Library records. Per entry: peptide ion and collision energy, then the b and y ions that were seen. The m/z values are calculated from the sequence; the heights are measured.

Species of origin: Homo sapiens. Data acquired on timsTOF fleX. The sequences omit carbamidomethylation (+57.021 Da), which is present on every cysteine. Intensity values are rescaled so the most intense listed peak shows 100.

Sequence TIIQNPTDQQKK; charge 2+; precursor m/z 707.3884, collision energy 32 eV
(403.266, 56) (y3);(531.325, 41) (y4);
(570.325, 35) (b5);(646.352, 42) (y5);
(844.452, 61) (y7);(883.452, 100) (b8);
(958.495, 87) (y8);(1086.554, 52) (y9);
(1199.638, 37) (y10)

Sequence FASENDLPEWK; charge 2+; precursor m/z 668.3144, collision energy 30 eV
(333.192, 100) (y2);(462.235, 51) (y3);
(559.287, 94) (y4);(664.257, 95) (b6);
(672.372, 57) (y5);(777.341, 49) (b7);
(787.398, 69) (y6);(901.441, 26) (y7);
(1003.437, 54) (b9);(1030.484, 21) (y8);
(1117.516, 21) (y9);(1188.553, 81) (y10);
(1189.516, 55) (b10)

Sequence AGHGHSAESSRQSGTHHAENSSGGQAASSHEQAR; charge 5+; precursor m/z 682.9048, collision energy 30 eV
(503.257, 32) (y4);(675.301, 100) (b14(2+));
(686.814, 66) (y14(2+));(727.348, 69) (y6);
(794.354, 69) (b16(2+));(808.356, 62) (y16(2+));
(814.380, 12) (y7);(885.417, 22) (y8)

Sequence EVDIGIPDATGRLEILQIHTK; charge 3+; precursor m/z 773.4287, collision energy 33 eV
(344.145, 22) (b3);(457.229, 3) (b4);
(498.303, 15) (y4);(514.251, 22) (b5);
(626.362, 7) (y5);(627.335, 17) (b6);
(704.917, 19) (y12(2+));(739.446, 27) (y6);
(740.436, 19) (y13(2+));(797.949, 12) (y14(2+));
(839.415, 5) (b8);(846.476, 100) (y15(2+));
(846.962, 24) (b16(2+));(852.530, 11) (y7);
(903.018, 25) (y16(2+));(931.528, 70) (y17(2+));
(988.070, 20) (y18(2+));(1011.499, 10) (b10);
(1036.063, 14) (b19(2+));(1045.584, 27) (y19(2+));
(1095.118, 11) (y20(2+));(1337.706, 17) (b13)

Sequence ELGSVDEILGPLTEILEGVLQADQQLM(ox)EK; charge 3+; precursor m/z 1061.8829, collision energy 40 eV
(276.155, 77) (y2);(423.191, 27) (y3);
(486.256, 27) (b5);(601.283, 23) (b6);
(664.333, 86) (y5);(688.348, 74) (y12(2+));
(730.325, 60) (b7);(752.869, 40) (y13(2+));
(843.409, 32) (b8);(907.419, 50) (y7);
(956.494, 27) (b9);(978.456, 77) (y8);
(980.998, 65) (y17(2+));(1013.515, 40) (b10);
(1106.515, 40) (y9);(1114.578, 100) (y20(2+));
(1171.120, 28) (y21(2+));(1219.599, 9) (y10);
(1227.662, 66) (y22(2+))

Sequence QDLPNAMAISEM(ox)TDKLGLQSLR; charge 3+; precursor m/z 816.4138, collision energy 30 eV
(357.177, 64) (b3);(454.230, 100) (b4);
(503.294, 57) (y4);(786.483, 45) (y7);
(904.966, 53) (y16(2+));(940.484, 77) (y17(2+));
(954.471, 82) (b9);(1046.032, 86) (y19(2+))

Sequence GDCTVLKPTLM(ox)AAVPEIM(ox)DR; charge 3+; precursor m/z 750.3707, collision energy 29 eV
(388.684, 62) (y6(2+));(438.218, 65) (y7(2+));
(473.737, 50) (y8(2+));(533.202, 32) (b5);
(550.265, 37) (y4);(616.804, 49) (b11(2+));
(646.286, 42) (b6);(652.323, 100) (b12(2+));
(679.308, 24) (y5);(687.841, 60) (b13(2+));
(737.376, 56) (b14(2+));(738.365, 55) (y13(2+));
(774.381, 57) (b7);(776.361, 85) (y6);
(858.955, 37) (y15(2+));(875.429, 45) (y7);
(908.489, 55) (y16(2+));(946.466, 25) (y8);
(1017.503, 43) (y9);(1164.539, 33) (y10);
(1473.744, 20) (b14)

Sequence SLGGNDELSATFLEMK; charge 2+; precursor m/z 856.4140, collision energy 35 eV
(258.145, 82) (b3);(278.153, 66) (y2);
(407.196, 66) (y3);(429.209, 36) (b5);
(520.280, 58) (y4);(544.236, 57) (b6);
(667.348, 51) (y5);(673.279, 100) (b7);
(768.396, 45) (y6);(786.363, 27) (b8);
(839.433, 84) (y7);(873.395, 56) (b9);
(926.465, 29) (y8);(1039.549, 69) (y9);
(1045.480, 36) (b11);(1168.592, 24) (y10);
(1283.619, 26) (y11);(1434.675, 12) (b14);
(1454.683, 55) (y13)

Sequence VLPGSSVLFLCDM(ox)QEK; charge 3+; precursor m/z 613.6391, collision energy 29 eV
(541.298, 100) (b6);(640.366, 61) (b7);
(666.276, 23) (y5);(813.879, 46) (y14(2+));
(826.307, 24) (y6);(900.519, 46) (b9);
(939.391, 11) (y7);(1086.459, 9) (y8);
(1199.543, 25) (y9)

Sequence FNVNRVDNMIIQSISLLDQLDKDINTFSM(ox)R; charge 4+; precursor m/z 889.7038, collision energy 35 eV
(602.301, 17) (b10(2+));(657.302, 32) (y5);
(678.335, 65) (y11(2+));(766.388, 6) (b13(2+));
(771.345, 39) (y6);(799.878, 38) (y13(2+));
(956.478, 100) (y16(2+));(959.469, 27) (b8);
(1013.020, 13) (y17(2+));(1056.536, 24) (y18(2+));
(1090.510, 20) (b9);(1120.565, 6) (y19(2+));
(1203.594, 16) (b10)

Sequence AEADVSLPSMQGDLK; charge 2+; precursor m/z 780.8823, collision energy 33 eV
(387.151, 97) (b4);(432.245, 54) (y4);
(486.219, 49) (b5);(560.304, 25) (y5);
(573.251, 30) (b6);(686.336, 56) (b7);
(691.344, 25) (y6);(778.376, 22) (y7);
(875.429, 100) (y8);(988.513, 25) (y9);
(1001.461, 53) (b10);(1075.545, 37) (y10);
(1129.519, 50) (b11);(1289.641, 32) (y12);
(1360.678, 34) (y13);(1414.652, 50) (b14)

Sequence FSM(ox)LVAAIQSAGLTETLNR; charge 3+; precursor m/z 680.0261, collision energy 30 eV
(235.108, 18) (b2);(289.162, 11) (y2);
(367.196, 35) (y6(2+));(382.143, 18) (b3);
(402.246, 21) (y3);(487.767, 26) (y9(2+));
(495.227, 35) (b4);(503.294, 41) (y4);
(531.283, 23) (y10(2+));(594.296, 29) (b5);
(595.312, 27) (y11(2+));(632.336, 48) (y5);
(651.854, 36) (y12(2+));(665.333, 23) (b6);
(722.891, 25) (y14(2+));(733.384, 67) (y6);
(736.370, 100) (b7);(772.426, 18) (y15(2+));
(846.468, 50) (y7);(849.454, 27) (b8);
(902.485, 20) (y17(2+));(903.489, 81) (y8);
(974.527, 38) (y9);(977.512, 23) (b9);
(1061.559, 35) (y10);(1064.544, 19) (b10);
(1189.617, 31) (y11);(1192.603, 10) (b12)

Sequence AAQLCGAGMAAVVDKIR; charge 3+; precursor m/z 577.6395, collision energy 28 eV
(271.140, 56) (b3);(365.235, 85) (y6(2+));
(384.224, 76) (b4);(416.298, 46) (y3);
(436.272, 100) (y8(2+));(530.303, 55) (y10(2+));
(531.325, 42) (y4);(544.255, 40) (b5);
(565.821, 68) (y11(2+));(594.332, 68) (y12(2+));
(630.393, 54) (y5);(672.313, 45) (b7);
(674.347, 84) (y13(2+));(729.335, 68) (b8);
(729.462, 73) (y6);(730.889, 79) (y14(2+));
(794.919, 68) (y15(2+));(800.499, 59) (y7);
(860.375, 28) (b9);(871.536, 92) (y8);
(931.412, 51) (b10);(1002.450, 45) (b11);
(1002.576, 32) (y9);(1059.598, 28) (y10);
(1187.656, 20) (y12)